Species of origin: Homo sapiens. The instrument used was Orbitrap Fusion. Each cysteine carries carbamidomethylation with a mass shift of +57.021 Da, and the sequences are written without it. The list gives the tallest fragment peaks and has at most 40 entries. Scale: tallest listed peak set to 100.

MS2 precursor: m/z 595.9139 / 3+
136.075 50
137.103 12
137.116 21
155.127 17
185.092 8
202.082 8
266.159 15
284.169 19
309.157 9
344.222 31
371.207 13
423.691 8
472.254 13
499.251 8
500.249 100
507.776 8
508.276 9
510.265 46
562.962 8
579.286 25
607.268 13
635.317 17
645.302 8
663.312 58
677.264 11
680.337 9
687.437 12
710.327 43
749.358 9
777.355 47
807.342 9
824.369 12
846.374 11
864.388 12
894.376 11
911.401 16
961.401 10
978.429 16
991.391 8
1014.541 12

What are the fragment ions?
136.075: imm. Y
137.116: y(1)-H2O
155.127: y(1)
202.082: internal-NS
266.159: y(2)-H2O
284.169: y(2)
371.207: b(3)
423.691: b(7)-H2O++
472.254: a(4)
500.249: b(4)
510.265: y(4)
579.286: y(5)-H3PO4
635.317: a(5)
645.302: b(5)-H2O
663.312: b(5)
677.264: y(5)
710.327: y(6)-H3PO4
749.358: a(6)
777.355: b(6)
824.369: y(7)-H3PO4
846.374: b(7)-H2O
864.388: b(7)
911.401: y(8)-H3PO4
961.401: b(8)-NH3
978.429: b(8)

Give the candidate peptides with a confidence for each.
1. R(+10)FGEYNSNMS(ph)PEEK(+8) (near certain, 99%)

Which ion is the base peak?
That peak, m/z 500.249, is b(4): the first 4 residues (RFGE), charge 1+.

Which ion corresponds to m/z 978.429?
The peak at m/z 978.429 is the ion b(8), which here means the first 8 residues (RFGEYNSN), charge 1+.

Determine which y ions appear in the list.
y1, y2, y4 and y5.

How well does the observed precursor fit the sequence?
The m/z should be 595.9138 in theory, so the error is +0.2 ppm.